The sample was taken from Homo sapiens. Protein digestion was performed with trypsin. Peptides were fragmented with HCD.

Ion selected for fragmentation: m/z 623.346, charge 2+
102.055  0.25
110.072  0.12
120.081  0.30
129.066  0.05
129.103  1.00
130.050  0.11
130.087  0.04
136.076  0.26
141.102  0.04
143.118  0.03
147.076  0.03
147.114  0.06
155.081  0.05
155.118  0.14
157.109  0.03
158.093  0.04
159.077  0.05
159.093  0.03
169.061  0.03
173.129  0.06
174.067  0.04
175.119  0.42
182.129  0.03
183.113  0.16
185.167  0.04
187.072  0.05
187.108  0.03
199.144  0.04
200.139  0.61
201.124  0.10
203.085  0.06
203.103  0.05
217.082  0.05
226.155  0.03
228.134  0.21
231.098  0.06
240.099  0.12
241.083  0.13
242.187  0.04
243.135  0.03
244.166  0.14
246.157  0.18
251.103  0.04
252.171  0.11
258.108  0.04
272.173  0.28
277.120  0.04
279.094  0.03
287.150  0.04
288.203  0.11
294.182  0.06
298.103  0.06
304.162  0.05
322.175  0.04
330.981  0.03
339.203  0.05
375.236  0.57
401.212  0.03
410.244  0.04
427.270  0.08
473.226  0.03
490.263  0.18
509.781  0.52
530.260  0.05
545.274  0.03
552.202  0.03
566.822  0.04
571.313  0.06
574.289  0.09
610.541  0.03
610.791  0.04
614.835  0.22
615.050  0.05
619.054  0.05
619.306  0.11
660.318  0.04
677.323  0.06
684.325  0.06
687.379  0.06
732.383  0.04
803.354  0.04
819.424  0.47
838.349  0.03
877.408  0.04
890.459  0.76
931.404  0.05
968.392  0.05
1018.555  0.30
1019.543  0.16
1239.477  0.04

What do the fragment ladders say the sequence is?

With m/z 623.346 and charge 2+, the precursor has a neutral mass of 1244.677 Da.

y series, C-terminal end first, starting from the mass of water plus a proton (19.018):
y1 175.119: +156.101 = R
y2 288.203: +113.084 = L/I
y3 375.236: +87.033 = S
y4 490.263: +115.027 = tentatively D
y5 619.306: +129.043 = E
y6 732.383: +113.077 = L/I
y7 819.424: +87.041 = S
y8 890.459: +71.035 = A
y9 1018.555: +128.096 = K
What is left from the last y ion to MH+: 227.13 = possibly A + R, or L/I + N, or Q + V (order not shown)

We read the b series from the N-terminus, starting from a proton (1.007):
b2 228.134: +227.127 = possibly A + R, or L/I + N, or Q + V (order not shown)
b4 427.270: +199.136 = possibly A + K (order not shown)

Together the steps give [227.127 Da]KASLE[115.027 Da]SLR, with each open stretch written as its mass. Read L as L or I.

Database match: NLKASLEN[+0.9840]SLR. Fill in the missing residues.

227.127 Da is NL, whose residues add up to 227.127.
115.027 Da is N[+0.9840], whose residues add up to 115.027.
Calculated mass 1244.672 Da; observed 1244.677 Da.

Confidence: 99%
Annotated peaks:
890.459,y8
200.139,a2
375.236,y3
509.781,y9++
819.424,y7
175.119,y1
1018.555,y9
102.055,E immonium
614.835,precursor-NH3++
228.134,b2
490.263,y4
183.113,int(SL-H2O)
619.306,y5
288.203,y2
201.124,int(SL)
427.270,b4
173.129,int(SL-CO)
159.077,int(AS)
339.203,b3-NH3
732.383,y6
242.187,int(LK)
410.244,b4-NH3
158.093,y1-NH3
401.212,y7-H2O++
157.109,y1-H2O
243.135,int(LE)